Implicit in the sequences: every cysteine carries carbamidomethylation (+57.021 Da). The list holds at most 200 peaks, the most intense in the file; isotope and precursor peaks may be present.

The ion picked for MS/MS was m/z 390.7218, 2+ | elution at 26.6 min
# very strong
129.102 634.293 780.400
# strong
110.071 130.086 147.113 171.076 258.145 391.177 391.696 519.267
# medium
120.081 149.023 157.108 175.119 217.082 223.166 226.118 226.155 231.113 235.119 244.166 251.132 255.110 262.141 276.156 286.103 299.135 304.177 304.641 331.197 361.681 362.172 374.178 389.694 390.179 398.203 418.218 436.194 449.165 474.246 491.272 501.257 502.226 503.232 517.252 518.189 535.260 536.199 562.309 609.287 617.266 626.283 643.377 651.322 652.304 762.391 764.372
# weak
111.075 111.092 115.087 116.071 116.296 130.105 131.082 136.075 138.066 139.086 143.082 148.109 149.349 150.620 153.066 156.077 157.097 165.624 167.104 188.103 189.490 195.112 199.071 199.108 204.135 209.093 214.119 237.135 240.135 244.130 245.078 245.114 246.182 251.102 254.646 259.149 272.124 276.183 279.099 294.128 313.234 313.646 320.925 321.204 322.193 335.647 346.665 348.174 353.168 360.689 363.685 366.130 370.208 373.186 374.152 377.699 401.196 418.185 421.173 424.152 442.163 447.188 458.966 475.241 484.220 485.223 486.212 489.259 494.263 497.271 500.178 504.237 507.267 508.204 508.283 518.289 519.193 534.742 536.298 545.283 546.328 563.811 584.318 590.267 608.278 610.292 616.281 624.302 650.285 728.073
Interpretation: HPSNVVK
Conf.: 95%
Modifications: none; Molecular formula: C34H57N11O10; Monoisotopic mass: 779.4290 Da; Intensity explained: 23%; Bond coverage: 5 of 6; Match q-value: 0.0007; Observed mass: 779.429 Da; Order taken from the database: S3-N4
Assigned peaks:
- imm(H), 110.071
- imm(H) iso1, 111.075
- y1-H2O, 129.102
- y1-NH3, 130.086
- y1-H2O iso1, 130.105
- y1, 147.113
- b2, 235.119
- y2, 246.182
- y6²⁺, 322.193
- b4-H2O, 418.185
- b4, 436.194
- a5, 507.267
- b5-H2O, 517.252
- b5, 535.260
- y5, 546.328
- y6, 643.377

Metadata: The enzyme used for digestion was trypsin. MS used: Orbitrap Exploris 480.